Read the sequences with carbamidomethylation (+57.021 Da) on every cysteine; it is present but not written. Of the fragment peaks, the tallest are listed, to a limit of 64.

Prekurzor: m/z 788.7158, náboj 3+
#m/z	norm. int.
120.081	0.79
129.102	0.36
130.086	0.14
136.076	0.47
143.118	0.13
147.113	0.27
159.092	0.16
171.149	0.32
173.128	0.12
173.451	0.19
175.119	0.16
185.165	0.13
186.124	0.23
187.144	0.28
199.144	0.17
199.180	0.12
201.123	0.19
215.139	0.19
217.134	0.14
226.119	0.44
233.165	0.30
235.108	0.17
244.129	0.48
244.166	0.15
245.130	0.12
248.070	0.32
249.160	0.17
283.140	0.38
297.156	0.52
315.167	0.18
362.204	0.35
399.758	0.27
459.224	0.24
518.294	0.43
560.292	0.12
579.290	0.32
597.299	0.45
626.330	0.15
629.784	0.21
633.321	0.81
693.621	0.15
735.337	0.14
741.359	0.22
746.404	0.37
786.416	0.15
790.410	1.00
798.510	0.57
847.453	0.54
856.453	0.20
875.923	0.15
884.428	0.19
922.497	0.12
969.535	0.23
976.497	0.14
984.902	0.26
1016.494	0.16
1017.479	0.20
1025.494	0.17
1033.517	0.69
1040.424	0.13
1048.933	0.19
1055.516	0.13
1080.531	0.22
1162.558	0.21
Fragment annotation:
147.113  y1
362.204  y3
518.294  y5
633.321  y6
746.404  y7
847.453  y8
976.497  y9
1033.517  y10
1162.558  y11
884.428  y16^2
1025.494  y19^2
741.359  y21^3
244.129  b3
315.167  b4
597.299  b7
1055.516  b11
129.102  y1-H2O
130.086  y1-NH3
1016.494  y10-NH3
226.119  b3-H2O
297.156  b4-H2O
579.290  b7-H2O
187.144  int TI-CO
215.139  int TI
217.134  int PF-CO
245.130  int PF
283.140  int PGQ
459.224  int PFVD
626.330  int PGQPFV
735.337  int PFVDFE
120.081  immonium F
Match: AATAPGQPFVDFEGETIDGVNTK (prob. 0.99)
Modified residues: none | Chemical formula: C104H158N26O37 | Calculated mass: 2363.1281 Da | Intensity explained: 57% | Cleavages seen: 14 of 22 | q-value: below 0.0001 | Neutral mass: 2363.126 Da

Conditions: Recorded for this sample: organism: mouse cecal microbiota; treatment: 100% U-13C glucose labelling; medium: deoxygenated M9 medium with 0.3 g/L sodium thioglycolate; setting: anaerobic incubation. Digested with trypsin. Fragmentation: HCD; instrument: Orbitrap Fusion Lumos.